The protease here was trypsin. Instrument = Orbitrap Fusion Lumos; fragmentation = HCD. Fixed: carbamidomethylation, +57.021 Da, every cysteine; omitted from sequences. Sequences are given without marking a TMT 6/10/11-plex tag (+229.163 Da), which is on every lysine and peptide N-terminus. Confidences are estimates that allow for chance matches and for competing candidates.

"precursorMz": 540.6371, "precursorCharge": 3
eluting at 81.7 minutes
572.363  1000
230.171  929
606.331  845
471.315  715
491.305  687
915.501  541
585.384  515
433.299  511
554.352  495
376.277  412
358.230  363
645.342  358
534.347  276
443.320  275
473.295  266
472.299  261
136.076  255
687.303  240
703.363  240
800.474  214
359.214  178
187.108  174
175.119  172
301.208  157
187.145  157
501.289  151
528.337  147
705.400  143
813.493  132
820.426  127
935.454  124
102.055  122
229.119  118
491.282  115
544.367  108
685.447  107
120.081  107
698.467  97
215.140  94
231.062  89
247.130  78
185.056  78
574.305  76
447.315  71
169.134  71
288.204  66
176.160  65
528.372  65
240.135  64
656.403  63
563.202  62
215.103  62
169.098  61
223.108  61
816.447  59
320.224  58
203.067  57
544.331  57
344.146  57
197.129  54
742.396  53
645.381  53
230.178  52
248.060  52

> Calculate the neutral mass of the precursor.
A neutral mass of 1618.889 Da follows from (m/z − 1.00728) × 3.

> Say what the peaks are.
ion	m/z
y2 +KD	491.305
y3 +D	606.331
y4 +V	705.400
y5 +D	820.426
y6 +D	935.454
b1 +A	301.208
b2 +G	358.230
b3 +I	471.315
b4 +T	572.363
b5 +I	685.447
b6 +D	800.474
b7 +D	915.501
y2-H2O	473.295
b4-H2O	554.352
a3	443.320
a4	544.367
DV-CO internal	187.108
IT-CO internal	187.145
IT-H2O internal	197.129
DD-CO internal	203.067
DV internal	215.103
IT internal	215.140
ID internal	229.119
DD internal	231.062
IDD internal	344.146
tag ion	230.171

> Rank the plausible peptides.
{"AGITIDDVDKD": "99%"}

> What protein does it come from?
Putative cell wall binding repeat 2-containing protein (Dhaf_4483, B8FWI6), residues 1023 to 1033.

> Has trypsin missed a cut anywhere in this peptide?
Count: 1. Location: after K10.

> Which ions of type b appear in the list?
b1, b2, b3, b4, b5, b6 and b7.

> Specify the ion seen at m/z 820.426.
Peak m/z 820.426 -> y5: the last 5 residues (DVDKD), charge 1+.